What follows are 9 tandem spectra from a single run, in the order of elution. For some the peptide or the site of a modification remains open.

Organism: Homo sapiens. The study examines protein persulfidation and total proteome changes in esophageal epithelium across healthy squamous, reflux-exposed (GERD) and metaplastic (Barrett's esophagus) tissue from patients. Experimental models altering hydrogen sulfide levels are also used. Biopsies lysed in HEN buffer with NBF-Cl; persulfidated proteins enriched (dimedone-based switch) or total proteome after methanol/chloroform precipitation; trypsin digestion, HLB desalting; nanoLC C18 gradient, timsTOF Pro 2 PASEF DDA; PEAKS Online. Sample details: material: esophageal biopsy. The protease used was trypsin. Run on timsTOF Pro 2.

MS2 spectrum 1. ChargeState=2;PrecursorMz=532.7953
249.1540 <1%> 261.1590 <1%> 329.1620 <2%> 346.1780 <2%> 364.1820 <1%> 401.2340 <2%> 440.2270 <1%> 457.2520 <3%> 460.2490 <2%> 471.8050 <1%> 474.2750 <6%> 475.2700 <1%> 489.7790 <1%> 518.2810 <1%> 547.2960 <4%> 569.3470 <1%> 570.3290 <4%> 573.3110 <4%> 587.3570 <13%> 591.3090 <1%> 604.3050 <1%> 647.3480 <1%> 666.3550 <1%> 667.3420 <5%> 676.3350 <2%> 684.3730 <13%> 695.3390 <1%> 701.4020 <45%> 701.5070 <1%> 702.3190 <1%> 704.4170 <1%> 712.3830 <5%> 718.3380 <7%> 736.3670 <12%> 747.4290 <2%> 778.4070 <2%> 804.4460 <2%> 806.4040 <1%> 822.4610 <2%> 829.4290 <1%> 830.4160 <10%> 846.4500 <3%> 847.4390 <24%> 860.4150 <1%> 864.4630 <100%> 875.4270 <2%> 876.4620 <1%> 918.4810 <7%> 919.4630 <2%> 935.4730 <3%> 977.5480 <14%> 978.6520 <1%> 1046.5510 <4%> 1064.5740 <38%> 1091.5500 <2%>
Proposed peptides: {"SLYNLRGNK": "near certain"}
Theoretical neutral mass: 1063.5774 Da
Share of listed intensity explained: 76%
Bond coverage: 8 of 8
Protein match: Keratin, type II cytoskeletal 4 (KRT4, P19013)
Annotation: 261.1590: y2 +NK; 474.2750: y4 +RG; 587.3570: y5 +L; 701.4020: y6 +N; 864.4630: y7 +Y; 977.5480: y8 +L; 364.1820: b3 +SLY; 591.3090: b5 +NL; 747.4290: b6 +R; 804.4460: b7 +G; 918.4810: b8 +N; 457.2520: y4-NH3; 570.3290: y5-NH3; 684.3730: y6-NH3; 847.4390: y7-NH3; 346.1780: b3-H2O; 573.3110: b5-H2O; 1064.5740: parent; 547.2960: YNLR internal

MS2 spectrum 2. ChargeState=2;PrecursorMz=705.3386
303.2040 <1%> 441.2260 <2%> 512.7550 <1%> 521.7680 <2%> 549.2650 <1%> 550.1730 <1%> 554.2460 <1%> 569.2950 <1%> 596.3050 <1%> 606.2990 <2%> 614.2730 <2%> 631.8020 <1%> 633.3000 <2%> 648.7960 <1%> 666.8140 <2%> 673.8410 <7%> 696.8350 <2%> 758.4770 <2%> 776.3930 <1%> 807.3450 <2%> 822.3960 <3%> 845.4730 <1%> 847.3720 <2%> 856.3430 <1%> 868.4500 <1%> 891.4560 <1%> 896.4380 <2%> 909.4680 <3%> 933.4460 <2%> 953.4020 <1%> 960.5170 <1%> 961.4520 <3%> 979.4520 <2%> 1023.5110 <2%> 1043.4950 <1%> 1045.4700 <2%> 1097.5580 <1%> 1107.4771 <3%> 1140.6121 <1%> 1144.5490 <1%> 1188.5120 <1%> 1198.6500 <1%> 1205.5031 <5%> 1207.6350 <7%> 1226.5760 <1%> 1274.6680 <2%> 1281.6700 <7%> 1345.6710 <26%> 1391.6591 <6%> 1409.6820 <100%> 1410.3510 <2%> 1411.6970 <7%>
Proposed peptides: {"LAEM(ox)DRDLM(ox)VGK": "very likely"}
Theoretical neutral mass: 1408.6690 Da
Share of listed intensity explained: 47%
Bond coverage: 3 of 11
Protein match: Protein LZIC (LZIC, Q8WZA0)
Annotation: 303.2040: y3 +VGK; 648.7960: y11 2+; 847.3720: b7; 1107.4771: b9 +LM(ox); 554.2460: b9 2+; 696.8350: parent-NH3 2+; 1409.6820: parent

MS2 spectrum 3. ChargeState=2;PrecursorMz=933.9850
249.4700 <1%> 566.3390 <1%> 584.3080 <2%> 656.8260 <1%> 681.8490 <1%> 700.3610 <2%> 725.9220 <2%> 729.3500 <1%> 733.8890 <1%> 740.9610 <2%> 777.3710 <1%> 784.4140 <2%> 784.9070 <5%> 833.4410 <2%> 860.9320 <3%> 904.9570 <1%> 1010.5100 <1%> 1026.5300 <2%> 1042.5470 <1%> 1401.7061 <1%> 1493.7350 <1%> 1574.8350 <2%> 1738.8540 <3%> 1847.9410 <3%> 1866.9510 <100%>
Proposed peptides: {"ALDGINSGITHAGREVEK": "toss-up"}
Annotation: 1026.5300: y9; 784.4140: y15 2+; 584.3080: b6; 860.9320: b17 2+; 700.3610: y6-NH3

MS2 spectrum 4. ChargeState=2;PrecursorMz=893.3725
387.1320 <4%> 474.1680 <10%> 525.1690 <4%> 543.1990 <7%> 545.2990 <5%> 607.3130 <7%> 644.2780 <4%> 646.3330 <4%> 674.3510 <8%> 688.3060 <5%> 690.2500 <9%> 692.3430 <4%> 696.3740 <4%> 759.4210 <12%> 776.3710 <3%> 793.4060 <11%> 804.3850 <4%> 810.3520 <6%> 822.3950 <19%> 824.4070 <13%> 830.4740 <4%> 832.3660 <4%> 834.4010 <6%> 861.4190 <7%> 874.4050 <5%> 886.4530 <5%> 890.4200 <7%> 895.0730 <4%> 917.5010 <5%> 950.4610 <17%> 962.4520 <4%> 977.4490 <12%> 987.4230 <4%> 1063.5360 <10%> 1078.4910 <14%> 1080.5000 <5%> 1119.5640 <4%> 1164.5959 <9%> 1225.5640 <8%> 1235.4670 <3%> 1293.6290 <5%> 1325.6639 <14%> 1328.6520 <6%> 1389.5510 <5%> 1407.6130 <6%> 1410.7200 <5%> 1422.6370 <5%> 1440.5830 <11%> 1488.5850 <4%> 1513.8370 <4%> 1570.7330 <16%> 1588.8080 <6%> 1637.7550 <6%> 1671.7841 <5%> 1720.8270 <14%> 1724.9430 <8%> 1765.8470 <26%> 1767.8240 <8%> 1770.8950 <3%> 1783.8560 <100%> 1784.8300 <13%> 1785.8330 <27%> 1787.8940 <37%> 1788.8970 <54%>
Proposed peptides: {"(pyro)-QM(ox)QSSFTSSEQELER": "very likely"}
Theoretical neutral mass: 1784.7523 Da
Share of listed intensity explained: 11%
Bond coverage: 7 of 14
Protein match: Kinectin (KTN1, Q86UP2)
Annotation: 674.3510: y5; 890.4200: y7 +SE; 977.4490: y8 +S; 1078.4910: y9 +T; 1225.5640: y10 +F; 387.1320: b3 +(pyro)-QM(ox)Q; 474.1680: b4 +S; 690.2500: b6-H2O

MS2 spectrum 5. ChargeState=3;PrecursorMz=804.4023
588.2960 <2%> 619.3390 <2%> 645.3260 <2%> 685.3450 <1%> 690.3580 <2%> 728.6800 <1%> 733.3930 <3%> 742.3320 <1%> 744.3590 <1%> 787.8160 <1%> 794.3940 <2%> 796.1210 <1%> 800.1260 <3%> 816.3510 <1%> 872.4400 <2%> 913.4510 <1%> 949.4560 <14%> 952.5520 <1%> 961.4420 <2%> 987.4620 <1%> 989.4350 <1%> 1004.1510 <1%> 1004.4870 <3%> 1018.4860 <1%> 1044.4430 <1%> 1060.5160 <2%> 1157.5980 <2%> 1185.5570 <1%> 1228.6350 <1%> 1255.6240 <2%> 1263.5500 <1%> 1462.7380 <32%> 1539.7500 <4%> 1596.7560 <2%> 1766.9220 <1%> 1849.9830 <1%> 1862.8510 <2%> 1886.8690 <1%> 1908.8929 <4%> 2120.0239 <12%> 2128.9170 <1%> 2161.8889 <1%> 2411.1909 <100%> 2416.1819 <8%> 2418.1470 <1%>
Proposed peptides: {"YKLVDNTDPHAWVVQGPGGETK": "very likely"}
Theoretical neutral mass: 2410.1917 Da
Share of listed intensity explained: 77%
Bond coverage: 9 of 21
Protein match: Envoplakin (EVPL, Q92817)
Annotation: 588.2960: y6; 645.3260: y7 +G; 872.4400: y9 +VQ; 1157.5980: y11 +WV; 1228.6350: y12 +A; 1462.7380: y14 +PH; 2120.0239: y20; 1060.5160: y20 2+; 619.3390: b5; 733.3930: b6 +N; 949.4560: b8 +TD; 1539.7500: b13; 2411.1909: parent

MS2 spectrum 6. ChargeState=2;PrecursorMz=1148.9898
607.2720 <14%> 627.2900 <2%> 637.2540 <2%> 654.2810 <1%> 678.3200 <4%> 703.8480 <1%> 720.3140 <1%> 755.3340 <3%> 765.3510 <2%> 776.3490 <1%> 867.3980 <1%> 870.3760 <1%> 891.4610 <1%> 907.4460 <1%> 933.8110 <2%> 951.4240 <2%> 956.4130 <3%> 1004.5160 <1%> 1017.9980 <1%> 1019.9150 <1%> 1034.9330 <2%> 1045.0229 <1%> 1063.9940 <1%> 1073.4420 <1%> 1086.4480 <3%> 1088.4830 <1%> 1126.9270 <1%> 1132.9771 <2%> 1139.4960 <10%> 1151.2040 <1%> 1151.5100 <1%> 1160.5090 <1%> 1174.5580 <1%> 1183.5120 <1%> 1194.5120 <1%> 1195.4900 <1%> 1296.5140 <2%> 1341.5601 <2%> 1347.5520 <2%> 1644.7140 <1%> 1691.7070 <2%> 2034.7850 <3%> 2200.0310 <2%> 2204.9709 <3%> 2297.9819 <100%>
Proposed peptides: {"YVNNYTNSFGGEWSAPDTM(ox)K": "very likely"}
Theoretical neutral mass: 2295.9743 Da
Share of listed intensity explained: 19%
Bond coverage: 9 of 19
Protein match: Tripartite motif-containing protein 29 (TRIM29, Q14134)
Annotation: 607.2720: y5; 678.3200: y6 +A; 765.3510: y7 +S; 951.4240: y8 +W; 1194.5120: y11 +GGE; 1341.5601: y12 +F; 654.2810: b5; 755.3340: b6 +T; 956.4130: b8 +NS; 1160.5090: b10 +FG; 637.2540: b5-NH3; 1086.4480: b9-NH3

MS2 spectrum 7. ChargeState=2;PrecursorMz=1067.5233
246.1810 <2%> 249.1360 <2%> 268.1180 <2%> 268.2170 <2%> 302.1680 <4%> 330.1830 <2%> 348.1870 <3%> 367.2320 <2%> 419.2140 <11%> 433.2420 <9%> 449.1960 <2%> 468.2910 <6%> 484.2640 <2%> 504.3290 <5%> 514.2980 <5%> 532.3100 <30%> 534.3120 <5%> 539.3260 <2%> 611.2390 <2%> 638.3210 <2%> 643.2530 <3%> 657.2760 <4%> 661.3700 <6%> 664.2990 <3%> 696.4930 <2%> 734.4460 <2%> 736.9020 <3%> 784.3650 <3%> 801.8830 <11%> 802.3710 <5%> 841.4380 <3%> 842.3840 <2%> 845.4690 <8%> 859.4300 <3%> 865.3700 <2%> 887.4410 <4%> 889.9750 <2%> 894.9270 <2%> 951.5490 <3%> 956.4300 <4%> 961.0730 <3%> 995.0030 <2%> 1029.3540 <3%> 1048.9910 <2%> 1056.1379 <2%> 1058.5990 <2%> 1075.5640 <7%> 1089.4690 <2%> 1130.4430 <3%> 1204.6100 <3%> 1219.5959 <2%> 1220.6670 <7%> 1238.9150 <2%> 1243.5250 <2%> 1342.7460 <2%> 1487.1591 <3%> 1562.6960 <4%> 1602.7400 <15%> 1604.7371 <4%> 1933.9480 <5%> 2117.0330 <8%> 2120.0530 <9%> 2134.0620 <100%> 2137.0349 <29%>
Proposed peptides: {"VTFALPDDAETEDTGVLNVK": "very likely"}
Theoretical neutral mass: 2133.0477 Da
Share of listed intensity explained: 53%
Bond coverage: 9 of 19
Protein match: U3 small nucleolar ribonucleoprotein protein MPP10 (MPHOSPH10, O00566)
Annotation: 246.1810: y2 +VK; 845.4690: y8; 1075.5640: y10 +TE; 1204.6100: y11 +E; 638.3210: y12 2+ +A; 1602.7400: y15 +PDD; 801.8830: y15 2+; 1933.9480: y18 +FAL; 348.1870: b3 +VTF; 532.3100: b5 +AL; 859.4300: b8 +PDD; 1562.6960: b15; 330.1830: b3-H2O; 514.2980: b5-H2O; 2134.0620: parent; 433.2420: TFAL internal

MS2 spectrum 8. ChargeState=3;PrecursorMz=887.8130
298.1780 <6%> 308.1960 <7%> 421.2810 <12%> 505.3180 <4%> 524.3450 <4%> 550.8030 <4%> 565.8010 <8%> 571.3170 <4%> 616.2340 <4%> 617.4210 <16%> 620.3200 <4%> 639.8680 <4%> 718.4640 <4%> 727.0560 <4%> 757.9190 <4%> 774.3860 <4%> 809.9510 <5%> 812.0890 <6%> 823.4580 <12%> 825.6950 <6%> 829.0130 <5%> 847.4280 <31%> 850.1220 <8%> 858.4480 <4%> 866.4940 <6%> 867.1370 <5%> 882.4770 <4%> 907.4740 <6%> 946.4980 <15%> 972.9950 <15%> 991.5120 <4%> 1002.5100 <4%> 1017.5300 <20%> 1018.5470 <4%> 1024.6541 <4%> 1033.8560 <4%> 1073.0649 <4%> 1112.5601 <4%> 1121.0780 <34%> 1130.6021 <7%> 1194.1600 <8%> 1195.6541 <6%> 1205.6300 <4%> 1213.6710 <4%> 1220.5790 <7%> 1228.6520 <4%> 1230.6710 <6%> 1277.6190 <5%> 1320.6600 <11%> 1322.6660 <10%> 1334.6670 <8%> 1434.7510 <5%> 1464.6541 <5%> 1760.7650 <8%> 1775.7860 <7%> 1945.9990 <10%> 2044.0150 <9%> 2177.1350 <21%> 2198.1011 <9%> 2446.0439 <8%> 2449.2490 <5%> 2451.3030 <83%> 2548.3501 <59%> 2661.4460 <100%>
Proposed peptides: {"LPPLPVTPGM(ox)EGAGVVIAVGEGVSDRK": "very likely"}
Theoretical neutral mass: 2660.4207 Da
Share of listed intensity explained: 57%
Bond coverage: 10 of 26
Protein match: Synaptic vesicle membrane protein VAT-1 homolog (VAT1, Q99536)
Annotation: 847.4280: y8; 946.4980: y9 +V; 1017.5300: y10 +A; 1130.6021: y11 +I; 565.8010: y11 2+; 1121.0780: y23 2+; 2451.3030: y25 +PL; 2548.3501: y26 +P; 850.1220: y26 3+; 308.1960: b3 +LPP; 421.2810: b4 +L; 718.4640: b7 +PVT; 1205.6300: b12; 1112.5601: y23-NH3 2+; 2661.4460: parent; 298.1780: PVT internal

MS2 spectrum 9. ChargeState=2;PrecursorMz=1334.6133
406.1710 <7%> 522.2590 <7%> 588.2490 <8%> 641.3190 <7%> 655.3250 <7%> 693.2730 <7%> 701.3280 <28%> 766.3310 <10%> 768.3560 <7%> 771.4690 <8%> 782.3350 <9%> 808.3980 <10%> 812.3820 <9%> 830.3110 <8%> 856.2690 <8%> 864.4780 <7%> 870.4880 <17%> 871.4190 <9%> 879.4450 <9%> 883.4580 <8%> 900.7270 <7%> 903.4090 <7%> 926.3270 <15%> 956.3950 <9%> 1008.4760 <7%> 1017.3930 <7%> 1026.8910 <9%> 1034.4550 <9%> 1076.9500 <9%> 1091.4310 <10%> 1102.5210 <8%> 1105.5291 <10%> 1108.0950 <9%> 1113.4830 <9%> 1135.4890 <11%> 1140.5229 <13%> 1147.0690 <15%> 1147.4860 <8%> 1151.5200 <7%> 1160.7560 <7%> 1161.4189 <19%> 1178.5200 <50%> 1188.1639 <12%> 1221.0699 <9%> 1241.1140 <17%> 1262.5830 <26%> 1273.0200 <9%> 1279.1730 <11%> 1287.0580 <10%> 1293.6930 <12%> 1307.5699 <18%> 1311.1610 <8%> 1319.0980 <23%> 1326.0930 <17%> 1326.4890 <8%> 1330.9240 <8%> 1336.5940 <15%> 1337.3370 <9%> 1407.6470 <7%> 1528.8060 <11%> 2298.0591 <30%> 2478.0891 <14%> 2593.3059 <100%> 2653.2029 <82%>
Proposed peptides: {"LEETLDFGEVEVEPSEVEDFEAR": "very likely"}
Theoretical neutral mass: 2667.2076 Da
Share of listed intensity explained: 21%
Bond coverage: 8 of 22
Protein match: E3 ubiquitin-protein ligase AMFR (AMFR, Q9UKV5)
Annotation: 522.2590: y4; 766.3310: y6 +ED; 1178.5200: y10; 1307.5699: y11 +E; 768.3560: y13 2+ +EV; 701.3280: b6; 1034.4550: b9 +FGE; 1262.5830: b11 +VE; 1140.5229: y20-NH3 2+; 1326.0930: parent-NH3 2+